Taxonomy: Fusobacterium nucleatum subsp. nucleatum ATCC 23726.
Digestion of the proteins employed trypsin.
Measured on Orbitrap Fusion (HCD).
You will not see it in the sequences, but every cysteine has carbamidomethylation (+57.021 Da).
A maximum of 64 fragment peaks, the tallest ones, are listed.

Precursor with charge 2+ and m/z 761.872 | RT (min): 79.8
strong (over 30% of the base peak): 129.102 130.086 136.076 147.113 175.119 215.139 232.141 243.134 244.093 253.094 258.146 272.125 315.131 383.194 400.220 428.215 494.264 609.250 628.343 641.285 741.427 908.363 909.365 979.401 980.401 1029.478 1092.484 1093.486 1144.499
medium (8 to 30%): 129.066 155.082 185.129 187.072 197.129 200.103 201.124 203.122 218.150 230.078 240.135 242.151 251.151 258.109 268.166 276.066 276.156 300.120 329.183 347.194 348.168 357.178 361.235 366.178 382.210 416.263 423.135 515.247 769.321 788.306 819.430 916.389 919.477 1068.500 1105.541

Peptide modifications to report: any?
No modification to report.

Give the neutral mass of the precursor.
1521.729 Da. Working: subtract the proton mass 1.00728 from the m/z, then multiply by 2.

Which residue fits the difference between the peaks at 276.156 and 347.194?
Difference 71.038, in line with alanine (A) (residue mass 71.037).

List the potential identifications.
KLHDLFCDFAEK [confident, 99%]

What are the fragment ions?
129.102 y1-H2O+, 130.086 y1-NH3+, 147.113 y1+, 258.146 y2-H2O+, 276.156 y2+, 329.183 y3-H2O+, 347.194 y3+, 361.235 b3-H2O+, 515.247 b8++, 641.285 y10++, 769.321 y6+, 916.389 y7+, 1029.478 b8+, 1144.499 y9+
Probably mixed in: AGADIIAPSDMMDGR, charge 2, m/z 760.35; its peaks: 129.066 b2+, 175.119 y1+, 200.103 b3+, 232.141 y2+, 315.131 b4+, 428.215 b5+, 609.250 y5+, 908.363 y8+, 979.401 y9+, 1092.484 y10+